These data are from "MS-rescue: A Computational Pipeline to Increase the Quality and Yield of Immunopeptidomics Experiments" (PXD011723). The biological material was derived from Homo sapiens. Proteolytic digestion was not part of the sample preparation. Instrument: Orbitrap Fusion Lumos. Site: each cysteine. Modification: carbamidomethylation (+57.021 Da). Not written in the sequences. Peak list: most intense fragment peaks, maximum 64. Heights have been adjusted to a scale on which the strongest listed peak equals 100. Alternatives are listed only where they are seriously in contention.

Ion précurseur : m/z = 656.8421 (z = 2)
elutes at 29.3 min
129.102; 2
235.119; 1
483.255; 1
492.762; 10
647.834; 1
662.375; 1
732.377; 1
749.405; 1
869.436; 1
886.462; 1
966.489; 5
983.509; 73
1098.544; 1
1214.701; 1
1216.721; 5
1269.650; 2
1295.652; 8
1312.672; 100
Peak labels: 662.375 -> y5+, 749.405 -> y6+ +S, 886.462 -> y7+ +H, 983.509 -> y8+ +P, 1098.544 -> y9+ +D, 732.377 -> y6-NH3+, 869.436 -> y7-NH3+, 966.489 -> y8-NH3+, 483.255 -> y8-H2O++, 647.834 -> precursor-H2O++, 1312.672 -> precursor+, 235.119 -> PH internal
Call: ITDPHSPSRFR, 99%
Modified residues: none; Elemental formula: C57H89N19O17; Theoretical neutral mass: 1311.6684 Da; Backbone bonds with an ion: 5 of 10; Source protein: Endothelin-converting enzyme 1 (ECE1, P42892); Precursor neutral mass: 1311.670 Da; Order not fixed by the main ion series: I1-T2, P7-R11